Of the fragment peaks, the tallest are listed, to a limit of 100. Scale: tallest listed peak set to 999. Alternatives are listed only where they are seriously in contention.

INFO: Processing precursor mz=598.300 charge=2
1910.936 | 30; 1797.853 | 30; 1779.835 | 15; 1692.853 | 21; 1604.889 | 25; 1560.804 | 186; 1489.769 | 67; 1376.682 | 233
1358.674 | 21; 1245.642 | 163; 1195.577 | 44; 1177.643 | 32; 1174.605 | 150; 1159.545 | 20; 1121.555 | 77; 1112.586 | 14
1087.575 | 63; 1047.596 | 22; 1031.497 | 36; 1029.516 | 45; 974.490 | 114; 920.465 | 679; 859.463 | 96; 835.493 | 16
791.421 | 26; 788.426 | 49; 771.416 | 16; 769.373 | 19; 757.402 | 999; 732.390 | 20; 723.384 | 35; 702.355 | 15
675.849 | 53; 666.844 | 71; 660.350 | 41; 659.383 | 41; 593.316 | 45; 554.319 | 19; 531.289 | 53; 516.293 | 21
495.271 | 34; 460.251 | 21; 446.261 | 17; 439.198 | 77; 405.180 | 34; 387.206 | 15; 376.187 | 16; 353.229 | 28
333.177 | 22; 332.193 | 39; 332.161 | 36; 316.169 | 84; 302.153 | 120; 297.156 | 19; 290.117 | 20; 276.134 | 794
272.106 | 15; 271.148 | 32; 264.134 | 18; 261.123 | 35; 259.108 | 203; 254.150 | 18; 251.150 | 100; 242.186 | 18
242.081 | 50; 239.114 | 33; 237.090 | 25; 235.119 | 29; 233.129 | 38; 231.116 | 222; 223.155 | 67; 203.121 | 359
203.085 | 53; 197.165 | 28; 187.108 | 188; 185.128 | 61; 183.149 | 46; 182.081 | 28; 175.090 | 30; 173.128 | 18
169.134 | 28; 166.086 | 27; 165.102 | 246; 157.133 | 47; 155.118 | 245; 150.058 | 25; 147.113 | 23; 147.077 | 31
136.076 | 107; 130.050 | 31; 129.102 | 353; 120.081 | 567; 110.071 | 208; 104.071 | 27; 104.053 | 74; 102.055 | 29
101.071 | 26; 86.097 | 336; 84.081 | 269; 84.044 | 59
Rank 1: FQYPVRPASM [very strong]
Modified residues: none; Elemental formula: C55H82N14O14S; Calculated monoisotopic mass: 1194.5856 Da; Matched intensity: 41%; Bonds covered: 6 of 9; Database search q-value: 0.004; Taxon: Homo sapiens; Observed mass: 1194.585 Da; Order taken from the database: F1-Q2, V5-R6, P7-A8
Assignments: 150.058 = y1 +M, 237.090 = y2 +S, 405.180 = y4 +PA, 660.350 = y6 +VR, 757.402 = y7 +P, 920.465 = y8 +Y, 276.134 = b2 +FQ, 439.198 = b3 +Y, 791.421 = b6 +PVR, 290.117 = y3-H2O, 1031.497 = y9-NH3, 259.108 = b2-NH3, 387.206 = b6-H2O 2+, 1029.516 = b9-NH3, 353.229 = int PVR, 516.293 = int YPVR, 84.044 = immonium Q-NH3, 101.071 = immonium Q, 104.053 = immonium M, 120.081 = immonium F, 136.076 = immonium Y
Probable second peptide in the scan: VMALMASLDAEKAQGQK [z=3] - 147.113 = y1, 231.116 = b2, 302.153 = b3, 332.193 = y3, 460.251 = y4, 531.289 = y5, 659.383 = y6, 788.426 = y7, 859.463 = y8, 974.490 = y9, 1087.575 = y10, 1174.605 = y11, 1245.642 = y12, 1376.682 = y13, 1489.769 = y14, 1560.804 = y15

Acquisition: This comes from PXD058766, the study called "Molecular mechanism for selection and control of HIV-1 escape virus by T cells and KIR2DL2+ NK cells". Species in the dataset: Homo sapiens and Human immunodeficiency virus 1. The study examines how HLA-C*12:02-restricted CD8+ T cells select an HIV-1 Pol escape mutant (PolV472A) and how KIR2DL2+ NK cells recognise cells infected with it. HLA class I immunopeptidomes were profiled from CD4.221-C*12:02 cells infected with wild-type NL4-3 or the PolV472A mutant virus, each sample split into odd and even HPLC fraction pools. HLA class I-peptide complexes immunoprecipitated with W6/32 from infected cells, acid-eluted, RP-HPLC pre-fractionated into odd/even pools; nanoLC C18 60 min gradient, Q Exactive HF-X DDA, HCD. Sample details: strain: CD4.221-C*12:02; material: B lymphoblastoid cells; treatment: HIV-1 NL4-3 PolV472A infection; genotype: virus Pol V472A mutant; time: 3 days post infection; extract: HLA class I peptides (W6/32 immunoprecipitation); fraction: odd fraction pool. Protease digestion: not performed.